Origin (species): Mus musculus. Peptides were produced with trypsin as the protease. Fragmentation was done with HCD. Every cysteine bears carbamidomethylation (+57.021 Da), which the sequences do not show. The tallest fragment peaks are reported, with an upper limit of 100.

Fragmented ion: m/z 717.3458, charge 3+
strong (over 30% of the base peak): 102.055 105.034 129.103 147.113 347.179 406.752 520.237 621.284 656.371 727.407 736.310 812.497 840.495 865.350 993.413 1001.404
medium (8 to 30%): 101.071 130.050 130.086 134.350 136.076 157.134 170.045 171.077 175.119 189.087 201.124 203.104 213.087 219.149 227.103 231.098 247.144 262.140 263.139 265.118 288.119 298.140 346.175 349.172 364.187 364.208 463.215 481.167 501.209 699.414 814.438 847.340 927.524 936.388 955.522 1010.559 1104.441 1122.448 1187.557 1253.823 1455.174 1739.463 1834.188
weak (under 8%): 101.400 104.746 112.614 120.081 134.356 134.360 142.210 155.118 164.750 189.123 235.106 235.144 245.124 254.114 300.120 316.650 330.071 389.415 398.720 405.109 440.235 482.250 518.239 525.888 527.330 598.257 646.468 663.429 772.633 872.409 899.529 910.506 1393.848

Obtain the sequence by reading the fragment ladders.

The 3+ precursor ion, m/z 717.3458, has neutral mass 2149.016 Da.

Reading the y ions from the C-terminus, with water plus a proton (19.018) as the start:
y1 147.113: +128.095 = K
y2 262.140: +115.027 = D
y3 349.172: +87.032 = S
y4 463.215: +114.043 = N
y5 520.237: +57.022 = G
y6 621.284: +101.047 = T
y7 736.310: +115.026 = D
y8 865.350: +129.040 = E
y9 936.388: +71.038 = A
y10 993.413: +57.025 = G
y11 1122.448: +129.035 = E
Between the last y ion and the whole peptide (MH+): 1027.57 = an unread stretch

b series, read from the N-terminus, starting from a proton (1.007):
b? 527.330: +526.323 = an unread stretch
b? 656.371: +129.041 = E
b? 727.407: +71.036 = A
b? 840.495: +113.088 = L/I
b? 927.524: +87.029 = S

From b 927.524, y 1122.448 and the neutral mass: 101.06 = T

These steps get as far as (526.323 Da)EALSTEGAEDTGNSDK, leaving the gaps open. L = Leu or Ile.

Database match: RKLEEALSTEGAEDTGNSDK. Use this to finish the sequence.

526.323: RKLE, 526.323 by calculation
The whole peptide comes to 2149.013 Da, against 2149.016 measured.

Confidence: 99%
Marked peaks:
102.055	imm E
129.103	y1-18
130.086	y1-17
147.113	y1
171.077	internal-ST-18
189.087	internal-ST
201.124	internal-LS
203.104	internal-TE-28
213.087	internal-TE-18
231.098	internal-TE
262.140	y2
288.119	internal-TEG
349.172	y3
364.208	b6^2+
463.215	y4
520.237	y5
527.330	b4
621.284	y6
656.371	b5
699.414	a6
727.407	b6
736.310	y7
812.497	a7
840.495	b7
847.340	y8-18
865.350	y8
899.529	a8
910.506	b8-17
927.524	b8
936.388	y9
993.413	y10
1010.559	b9-18
1104.441	y11-18
1122.448	y11